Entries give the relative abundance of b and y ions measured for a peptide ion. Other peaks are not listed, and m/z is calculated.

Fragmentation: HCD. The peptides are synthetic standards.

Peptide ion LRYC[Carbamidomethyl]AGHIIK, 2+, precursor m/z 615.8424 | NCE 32
147.113:28% (y1+),
260.197:26% (y2+),
270.192:2% (b2+),
373.281:5% (y3+),
429.706:100% (b7++),
486.248:35% (b8++),
542.790:7% (b9++),
559.300:2% (y9++),
593.286:2% (b4+),
664.324:2% (b5+),
721.345:16% (b6+),
858.404:34% (b7+),
961.492:4% (y8+),
971.488:19% (b8+),
1084.572:5% (b9+)

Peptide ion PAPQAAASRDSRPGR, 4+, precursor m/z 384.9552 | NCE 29
169.097:15% (b2+),
175.119:1% (y1+),
286.667:80% (y5++),
329.193:5% (y3+),
381.871:5% (y11+++),
424.557:10% (y12+++),
456.908:100% (y13+++),
480.587:22% (y14+++),
483.244:2% (b10++),
536.784:3% (y10++),
572.302:15% (y11++),
636.332:9% (y12++)

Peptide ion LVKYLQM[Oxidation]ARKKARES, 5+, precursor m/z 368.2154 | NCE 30
106.050:59% (y1+),
213.160:5% (b2+),
373.234:63% (b6++),
407.556:7% (y10+++),
445.250:21% (y11+++),
462.231:25% (y4+),
473.283:30% (y8++),
499.605:36% (y12+++),
504.318:6% (b4+),
542.303:51% (y13+++),
546.801:31% (y9++),
590.326:9% (y5+),
610.830:100% (y10++),
667.372:63% (y11++),
718.421:8% (y6+),
745.461:44% (b6+),
748.904:25% (y12++)

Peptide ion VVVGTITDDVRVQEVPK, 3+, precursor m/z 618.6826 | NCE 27
147.113:1% (y1+),
199.144:36% (b2+),
244.166:16% (y2+),
298.213:3% (b3+),
343.234:3% (y3+),
355.234:1% (b4+),
456.282:1% (b5+),
472.277:1% (y4+),
477.790:6% (y8++),
535.304:1% (y9++),
592.817:2% (y10++),
600.335:1% (y5+),
643.341:9% (y11++),
699.404:1% (y6+),
699.883:8% (y12++),
750.407:8% (y13++),
778.918:51% (y14++),
805.941:1% (b15++),
828.452:100% (y15++),
855.505:1% (y7+),
877.986:6% (y16++),
900.467:1% (b9+),
954.573:1% (y8+),
1069.600:1% (y9+),
1184.627:1% (y10+),
1285.675:1% (y11+)

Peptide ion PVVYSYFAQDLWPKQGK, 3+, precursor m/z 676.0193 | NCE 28
147.113:8% (y1+),
197.128:96% (b2+),
204.134:11% (y2+),
279.174:5% (y5++),
296.197:40% (b3+),
332.193:13% (y3+),
372.214:6% (y6++),
428.756:6% (y7++),
459.260:9% (b4+),
460.288:4% (y4+),
550.298:6% (y9++),
557.341:100% (y5+),
585.817:13% (y10++),
659.351:17% (y11++),
709.356:16% (b6+),
740.883:17% (y12++),
743.420:37% (y6+),
784.399:39% (y13++),
865.930:67% (y14++),
915.465:94% (y15++),
927.461:8% (b8+),
964.999:17% (y16++),
971.531:17% (y8+),
1099.589:9% (y9+),
1283.631:5% (b11+),
1317.695:8% (y11+)

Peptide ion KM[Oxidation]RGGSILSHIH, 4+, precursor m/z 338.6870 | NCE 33
136.078:3% (y3+++),
156.077:100% (y1+),
203.614:27% (y3++),
216.623:1% (b3++),
240.478:1% (y6+++),
245.134:1% (b4++),
247.130:15% (y4++),
269.161:57% (y2+),
273.644:2% (b5++),
303.672:12% (y5++),
317.160:30% (b6++),
359.537:2% (y10+++),
360.214:18% (y6++),
373.703:15% (b7++),
403.730:1% (y7++),
406.220:14% (y3+),
430.245:1% (b8++),
432.239:1% (b3+),
432.240:1% (y8++),
460.751:1% (y9++),
473.761:1% (b9++),
489.260:1% (b4+),
493.252:34% (y4+),
546.282:1% (b5+),
606.336:8% (y5+),
633.314:3% (b6+),
719.420:1% (y6+),
746.398:2% (b7+)

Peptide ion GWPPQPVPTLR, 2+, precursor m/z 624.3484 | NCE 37
175.119:16% (y1+),
244.108:12% (b2+),
454.272:13% (y8++),
486.303:20% (y4+),
502.798:53% (y9++),
682.425:100% (y6+),
810.483:13% (y7+),
907.536:49% (y8+),
1004.589:14% (y9+)

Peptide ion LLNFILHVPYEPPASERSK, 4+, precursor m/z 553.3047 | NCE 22
147.113:1% (y1+),
227.175:23% (b2+),
234.145:1% (y2+),
341.218:4% (b3+),
387.709:1% (y7++),
420.879:6% (y11+++),
426.261:4% (b7++),
436.235:35% (y8++),
453.902:1% (y12+++),
475.795:4% (b8++),
488.287:2% (b4+),
499.588:2% (y13+++),
500.757:1% (y9++),
519.289:1% (y4+),
524.321:1% (b9++),
537.283:4% (y14+++),
574.977:6% (y15+++),
582.288:1% (y10++),
601.371:2% (b5+),
606.321:3% (y5+),
624.000:12% (y16+++),
630.815:26% (y11++),
662.014:100% (y17+++),
670.374:3% (b11++),
677.358:2% (y6+),
680.349:4% (y12++),
699.709:19% (y18+++),
718.900:1% (b12++),
748.878:3% (y13++),
774.410:4% (y7+),
805.420:2% (y14++),
851.514:2% (b7+),
861.962:2% (y15++),
871.463:5% (y8+),
950.582:1% (b8+),
1000.506:1% (y9+)

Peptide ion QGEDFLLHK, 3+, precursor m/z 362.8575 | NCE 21
147.113:24% (y1+),
199.132:13% (y3++),
255.674:32% (y4++),
284.172:37% (y2+),
329.208:56% (y5++),
386.721:37% (y6++),
397.256:100% (y3+),
430.157:15% (b4+),
451.243:13% (y7++),
479.753:50% (y8++),
510.340:35% (y4+),
577.225:14% (b5+),
657.408:17% (y5+)

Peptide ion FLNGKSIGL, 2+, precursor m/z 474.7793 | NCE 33
132.102:31% (y1+),
189.123:28% (y2+),
261.160:37% (b2+),
375.203:5% (b3+),
389.239:3% (y4+),
517.334:13% (y5+),
560.319:5% (b5+),
574.356:38% (y6+),
647.351:6% (b6+),
688.399:100% (y7+),
801.483:20% (y8+),
817.457:6% (b8+)

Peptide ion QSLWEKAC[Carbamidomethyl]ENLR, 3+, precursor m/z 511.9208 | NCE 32
175.119:16% (y1+),
216.098:10% (b2+),
266.148:5% (y4++),
288.203:6% (y2+),
329.182:7% (b3+),
346.163:7% (y5++),
381.682:5% (y6++),
402.246:20% (y3+),
445.729:52% (y7++),
502.237:7% (b8++),
510.251:49% (y8++),
515.261:5% (b4+),
531.289:30% (y4+),
603.290:84% (y9++),
659.832:23% (y10++),
680.322:1% (b11++),
691.319:64% (y5+),
703.348:16% (y11++),
762.356:100% (y6+),
890.451:29% (y7+),
1019.494:18% (y8+),
1205.573:2% (y9+)

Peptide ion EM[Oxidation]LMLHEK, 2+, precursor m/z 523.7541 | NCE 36
147.113:22% (y1+),
276.155:35% (y2+),
277.085:30% (b2+),
329.173:3% (y5++),
385.715:5% (y6++),
390.169:11% (b3+),
413.214:100% (y3+),
459.233:4% (y7++),
521.210:3% (b4+),
526.298:76% (y4+),
657.339:78% (y5+),
770.423:75% (y6+),
917.458:2% (y7+)